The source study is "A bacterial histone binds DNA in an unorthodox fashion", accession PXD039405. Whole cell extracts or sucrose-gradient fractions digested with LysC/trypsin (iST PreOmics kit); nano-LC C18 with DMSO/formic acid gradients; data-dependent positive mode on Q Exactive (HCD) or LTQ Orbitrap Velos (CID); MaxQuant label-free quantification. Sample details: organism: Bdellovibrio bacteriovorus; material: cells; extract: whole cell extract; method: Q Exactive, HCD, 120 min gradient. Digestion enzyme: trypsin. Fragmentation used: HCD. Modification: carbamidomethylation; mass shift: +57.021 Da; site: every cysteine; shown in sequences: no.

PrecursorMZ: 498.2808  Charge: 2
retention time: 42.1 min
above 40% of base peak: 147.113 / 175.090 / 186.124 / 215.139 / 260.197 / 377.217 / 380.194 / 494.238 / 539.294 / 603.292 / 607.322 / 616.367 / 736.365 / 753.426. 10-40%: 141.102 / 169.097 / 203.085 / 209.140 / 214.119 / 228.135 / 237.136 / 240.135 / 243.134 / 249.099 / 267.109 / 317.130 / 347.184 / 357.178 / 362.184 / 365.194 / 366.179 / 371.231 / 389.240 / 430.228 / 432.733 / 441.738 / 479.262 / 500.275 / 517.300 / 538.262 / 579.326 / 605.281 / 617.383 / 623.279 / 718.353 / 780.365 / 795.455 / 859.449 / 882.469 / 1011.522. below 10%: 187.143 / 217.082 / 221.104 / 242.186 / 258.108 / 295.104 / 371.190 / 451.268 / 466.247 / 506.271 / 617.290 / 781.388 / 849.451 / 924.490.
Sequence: IEHVQELK, 99%
Mods: none; Chemical formula: C44H74N12O14; Calculated monoisotopic mass: 994.5447 Da; Bonds covered: 7 of 7; From protein: MBL fold metallo-hydrolase (B9G79_02745, A0A1Z3N504); Neutral mass: 994.547 Da
Peak annotations: [(147.11, "y1"), (209.14, "internal HV-CO"), (215.14, "a2"), (228.14, "internal VQ"), (237.14, "internal HV"), (240.14, "b4^2"), (242.19, "y2-H2O"), (243.13, "b2"), (249.10, "internal EH-H2O"), (258.11, "internal QE"), (260.20, "y2"), (267.11, "internal EH"), (357.18, "internal VQE"), (362.18, "b3-H2O"), (365.19, "internal HVQ"), (366.18, "internal EHV"), (371.23, "y3-H2O"), (377.22, "y6^2"), (380.19, "b3"), (389.24, "y3"), (432.73, "y7-H2O^2"), (441.74, "y7^2"), (451.27, "a4"), (479.26, "b4"), (494.24, "internal EHVQ"), (500.28, "y4-NH3"), (517.30, "y4"), (579.33, "a5"), (607.32, "b5"), (616.37, "y5"), (718.35, "b6-H2O"), (736.37, "b6"), (753.43, "y6"), (849.45, "b7"), (882.47, "y7")]